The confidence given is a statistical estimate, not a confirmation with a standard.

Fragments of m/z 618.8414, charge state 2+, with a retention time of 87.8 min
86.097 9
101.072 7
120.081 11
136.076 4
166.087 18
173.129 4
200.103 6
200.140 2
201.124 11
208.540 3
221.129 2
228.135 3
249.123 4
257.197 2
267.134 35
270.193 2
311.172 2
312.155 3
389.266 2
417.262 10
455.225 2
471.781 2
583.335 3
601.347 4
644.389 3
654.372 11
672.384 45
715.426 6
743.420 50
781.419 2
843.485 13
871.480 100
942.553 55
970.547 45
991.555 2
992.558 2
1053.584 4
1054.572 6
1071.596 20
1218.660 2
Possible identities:
#1 RLFPSAAQVTF, 99%
Modifications: none
Formula: C58H89N15O15
Theoretical neutral mass: 1235.6663 Da
Precursor mass error: +1.6 ppm
Matched intensity: 95%
Bonds covered: 8 of 10
Taxon: Homo sapiens
Measured neutral mass: 1235.668 Da
Fragment annotation: imm(L/I) at 86.097, imm(Q) at 101.072, imm(F) at 120.081, y(1) at 166.087, internal-VT-CO at 173.129, internal-AQ at 200.103, internal-QV-CO at 200.140, internal-VT at 201.124, internal-QV at 228.135, y(2)-H2O at 249.123, y(2) at 267.134, b(2) at 270.193, a(3) at 389.266, b(3) at 417.262, internal-PSAAQ at 455.225, b(5)-H2O at 583.335, b(5) at 601.347, a(6) at 644.389, b(6)-H2O at 654.372, b(6) at 672.384, a(7) at 715.426, b(7) at 743.420, a(8) at 843.485, b(8) at 871.480, a(9) at 942.553, b(9) at 970.547, b(10)-H2O at 1053.584, b(10)-NH3 at 1054.572, b(10) at 1071.596

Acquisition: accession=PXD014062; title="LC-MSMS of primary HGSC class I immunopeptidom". The material is from Homo sapiens. The sample: material: ovarian tumor tissue; clinical group: high-grade serous ovarian carcinoma; extract: MHC class I immunoprecipitated peptides (W6/32). The experiment did not involve protease digestion of the sample. Source instrument: Q Exactive HF.